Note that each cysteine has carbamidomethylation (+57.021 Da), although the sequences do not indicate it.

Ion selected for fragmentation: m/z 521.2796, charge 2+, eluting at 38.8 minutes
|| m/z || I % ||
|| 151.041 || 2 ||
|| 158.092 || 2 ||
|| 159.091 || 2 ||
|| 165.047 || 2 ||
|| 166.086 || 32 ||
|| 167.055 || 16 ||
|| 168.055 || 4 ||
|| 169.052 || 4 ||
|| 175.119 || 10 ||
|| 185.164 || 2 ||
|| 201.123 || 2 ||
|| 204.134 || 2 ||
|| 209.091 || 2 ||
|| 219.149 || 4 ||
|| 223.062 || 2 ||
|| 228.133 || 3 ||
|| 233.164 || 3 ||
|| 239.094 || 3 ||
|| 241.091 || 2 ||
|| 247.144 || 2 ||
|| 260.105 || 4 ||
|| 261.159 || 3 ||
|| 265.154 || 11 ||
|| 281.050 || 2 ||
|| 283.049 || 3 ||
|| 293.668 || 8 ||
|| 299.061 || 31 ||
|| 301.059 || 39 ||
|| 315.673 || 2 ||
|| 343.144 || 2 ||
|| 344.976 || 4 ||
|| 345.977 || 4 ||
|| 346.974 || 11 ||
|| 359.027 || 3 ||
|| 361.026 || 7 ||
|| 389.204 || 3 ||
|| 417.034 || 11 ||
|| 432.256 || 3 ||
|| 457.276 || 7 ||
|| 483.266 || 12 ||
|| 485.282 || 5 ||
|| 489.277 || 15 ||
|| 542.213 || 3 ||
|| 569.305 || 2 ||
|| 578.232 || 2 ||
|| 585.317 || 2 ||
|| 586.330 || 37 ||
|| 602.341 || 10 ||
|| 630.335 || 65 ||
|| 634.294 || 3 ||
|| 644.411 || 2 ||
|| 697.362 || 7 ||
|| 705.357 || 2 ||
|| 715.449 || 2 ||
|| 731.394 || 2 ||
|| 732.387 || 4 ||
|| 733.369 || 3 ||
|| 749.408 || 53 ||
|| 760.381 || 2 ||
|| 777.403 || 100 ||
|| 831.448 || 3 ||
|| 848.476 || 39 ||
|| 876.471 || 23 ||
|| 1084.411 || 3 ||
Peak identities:
* 166.086 = y1 +F
* 265.154 = y2 +V
* 483.266 = b5
* 630.335 = b6 +F
* 315.673 = b6^2
* 777.403 = b7 +F
* 389.204 = b7^2
* 876.471 = b8 +V
* 247.144 = y2-H2O
* 760.381 = b7-NH3
* 602.341 = a6
* 749.408 = a7
* 848.476 = a8
Likeliest peptide: RPASAFFVF, 80%; or RPAASFFVF, 5%
Two adjacent residues could be the other way round.

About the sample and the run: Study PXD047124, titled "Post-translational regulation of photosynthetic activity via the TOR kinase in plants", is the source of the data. The sample was obtained from Nicotiana benthamiana. Proteolytic enzyme: trypsin. The spectra come from Q Exactive, and fragmentation was by HCD.